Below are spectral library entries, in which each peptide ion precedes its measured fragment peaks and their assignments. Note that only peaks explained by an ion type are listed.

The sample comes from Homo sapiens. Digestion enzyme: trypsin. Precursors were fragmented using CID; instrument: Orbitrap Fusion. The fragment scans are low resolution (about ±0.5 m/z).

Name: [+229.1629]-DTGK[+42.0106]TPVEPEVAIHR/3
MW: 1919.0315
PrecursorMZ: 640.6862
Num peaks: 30
312.2 45 y2
337.4 98 b4^2
387.6 164 b5^2
411.5 408 y7^2
425.2 44 y3
466.8 179 y8-H2O^2
475.9 60 y8^2
486.0 229 b7^2
496.3 105 y4
541.5 148 b8-H2O^2
564.9 100 y10-H2O^2
574.1 721 y10^2
595.3 109 y5
596.4 49 y5 isotope
598.8 45 b9^2
624.7 192 y11^2
673.3 224 b4
674.3 79 b4 isotope
724.4 56 y6
774.3 999 b5
775.4 274 b5 isotope
821.4 767 y7
822.6 371 y7 isotope
873.7 129 b14^2
950.5 335 y8
951.5 190 y8 isotope
970.5 115 b7
1099.6 142 b8
1100.5 109 b8 isotope
1146.5 61 y10
Confidence: 99%

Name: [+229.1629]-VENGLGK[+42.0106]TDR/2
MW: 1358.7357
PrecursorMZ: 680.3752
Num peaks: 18
301.2 90 a1
329.2 168 b1
458.2 298 b2
554.2 101 b3-H2O
555.2 552 b3-NH3
572.2 150 b3
618.2 159 y5
629.2 144 b4
671.6 999 parent-H2O^2
742.3 249 b5
788.5 181 y7
799.4 138 b6
885.3 60 y8-NH3
902.4 334 y8
969.5 228 b7
1031.5 423 y9
1070.6 64 b8
1185.7 626 b9
Confidence: 99%